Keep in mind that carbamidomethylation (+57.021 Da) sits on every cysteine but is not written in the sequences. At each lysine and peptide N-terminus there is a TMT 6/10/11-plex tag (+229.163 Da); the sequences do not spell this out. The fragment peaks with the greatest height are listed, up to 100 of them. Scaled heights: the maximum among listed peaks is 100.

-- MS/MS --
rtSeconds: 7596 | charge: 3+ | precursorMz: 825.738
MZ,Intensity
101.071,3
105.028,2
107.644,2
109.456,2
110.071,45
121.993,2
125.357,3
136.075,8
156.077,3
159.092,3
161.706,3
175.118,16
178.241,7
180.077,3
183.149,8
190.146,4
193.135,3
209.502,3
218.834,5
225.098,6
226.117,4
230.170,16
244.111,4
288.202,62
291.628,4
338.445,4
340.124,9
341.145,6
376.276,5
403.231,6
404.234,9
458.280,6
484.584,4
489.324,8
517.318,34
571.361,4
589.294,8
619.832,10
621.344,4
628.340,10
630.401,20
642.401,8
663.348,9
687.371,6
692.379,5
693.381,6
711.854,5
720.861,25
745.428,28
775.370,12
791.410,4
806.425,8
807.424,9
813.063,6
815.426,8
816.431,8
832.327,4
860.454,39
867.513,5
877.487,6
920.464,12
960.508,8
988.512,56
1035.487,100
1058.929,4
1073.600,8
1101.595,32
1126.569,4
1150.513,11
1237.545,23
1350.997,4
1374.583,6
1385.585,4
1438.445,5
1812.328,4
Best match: SSILDDQLHSDPYWGEDLR (prob. 0.99)
Chemical formula: C106[13C]4H164N27[15N]O37; Theoretical neutral mass: 2474.1917 Da; Bond coverage: 15 of 18; From protein: SUN domain-containing protein (SUN2, A0ABI7YQ98); Protein positions: 111-129; Residues whose order the peaks leave open: S1-S2, P12-Y13, G15-E16
Ion assignments:
1035.487 → y8
288.202 → y2
988.512 → b7
110.071 → imm(H)
860.454 → b6
517.318 → b3
1101.595 → b8
745.428 → b5
720.861 → b11++
1237.545 → y10
630.401 → b4
175.118 → y1
230.170 → cleaved tag
775.370 → y6
1150.513 → y9
619.832 → b9++
404.234 → b2
340.124 → internal-HSD
663.348 → b10++
489.324 → a3
589.294 → y5
136.075 → imm(Y)
1073.600 → a8
403.231 → y3
225.098 → internal-HS
711.854 → b11-H2O++
159.092 → imm(W)
101.071 → imm(Q)
Likely also present: DLYANNVLSGGTTM(+15.99)YPGIADR (3+, m/z 825.08): b2 458.280, b3 621.344, y6 628.340, b4 692.379, b5 806.425, b6 920.464

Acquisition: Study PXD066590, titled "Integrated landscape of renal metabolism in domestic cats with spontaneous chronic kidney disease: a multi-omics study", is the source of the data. Sample: Felis catus. Recorded for this sample: material: kidney cortex. enzyme=trypsin. Source instrument: Orbitrap Fusion Lumos.